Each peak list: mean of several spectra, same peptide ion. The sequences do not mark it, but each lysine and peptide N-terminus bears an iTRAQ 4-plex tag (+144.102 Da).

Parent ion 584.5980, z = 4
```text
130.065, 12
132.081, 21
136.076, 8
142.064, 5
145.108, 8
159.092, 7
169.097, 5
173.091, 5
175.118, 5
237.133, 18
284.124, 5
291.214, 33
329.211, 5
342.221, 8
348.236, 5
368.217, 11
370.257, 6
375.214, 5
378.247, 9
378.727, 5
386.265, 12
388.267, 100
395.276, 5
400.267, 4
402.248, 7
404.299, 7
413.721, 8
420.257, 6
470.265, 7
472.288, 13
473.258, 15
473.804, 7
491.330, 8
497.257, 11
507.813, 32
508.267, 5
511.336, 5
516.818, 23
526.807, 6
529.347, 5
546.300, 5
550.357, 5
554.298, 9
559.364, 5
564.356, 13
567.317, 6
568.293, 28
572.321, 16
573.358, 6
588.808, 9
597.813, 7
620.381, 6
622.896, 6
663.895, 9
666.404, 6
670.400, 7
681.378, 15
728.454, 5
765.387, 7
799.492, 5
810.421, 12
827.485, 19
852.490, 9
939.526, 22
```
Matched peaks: 175.118 (y1), 497.257 (y4), 568.293 (y5), 681.378 (y6), 810.421 (y7), 546.300 (y10²⁺), 516.818 (b7²⁺), 573.358 (b8²⁺), 622.896 (b9²⁺), 400.267 (b5-H2O²⁺), 507.813 (b7-H2O²⁺), 564.356 (b8-H2O²⁺), 145.108 (intact tag)
What it could be: {"KISSIQSIVPALEIANAHR": 0.90}
Molecular formula: C98[13C]6H179N29[15N]2O29
Matched intensity: 24%

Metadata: Source organism: Plasmodium falciparum. Fragmentation: HCD.